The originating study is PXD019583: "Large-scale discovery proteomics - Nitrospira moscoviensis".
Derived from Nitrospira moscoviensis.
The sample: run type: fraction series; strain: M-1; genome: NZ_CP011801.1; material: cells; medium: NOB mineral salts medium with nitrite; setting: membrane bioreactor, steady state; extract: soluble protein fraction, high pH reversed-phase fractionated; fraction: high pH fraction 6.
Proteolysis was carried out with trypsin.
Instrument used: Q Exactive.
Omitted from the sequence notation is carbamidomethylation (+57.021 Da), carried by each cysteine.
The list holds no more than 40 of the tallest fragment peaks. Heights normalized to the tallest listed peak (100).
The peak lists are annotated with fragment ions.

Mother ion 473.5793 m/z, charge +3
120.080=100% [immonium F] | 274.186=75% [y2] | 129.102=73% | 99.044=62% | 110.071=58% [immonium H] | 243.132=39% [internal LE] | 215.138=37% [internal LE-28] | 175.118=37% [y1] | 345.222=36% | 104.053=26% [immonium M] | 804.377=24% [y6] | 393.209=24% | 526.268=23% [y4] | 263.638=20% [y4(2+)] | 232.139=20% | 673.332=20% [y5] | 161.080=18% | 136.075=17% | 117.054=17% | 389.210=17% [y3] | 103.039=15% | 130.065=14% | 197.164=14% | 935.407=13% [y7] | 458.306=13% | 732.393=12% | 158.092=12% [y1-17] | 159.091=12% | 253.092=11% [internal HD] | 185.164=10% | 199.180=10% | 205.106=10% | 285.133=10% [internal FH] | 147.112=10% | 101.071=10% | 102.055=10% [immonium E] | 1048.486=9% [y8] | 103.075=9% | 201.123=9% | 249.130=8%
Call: KLELMMFHDVR
Est. probability: 99%
Other contenders: nothing close
Mods: none
Calculated monoisotopic mass: 1417.7210 Da
Precursor error: -3.5 ppm
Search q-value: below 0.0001
Taxon: Nitrospira moscoviensis
Residues the ladder does not order: K1-E3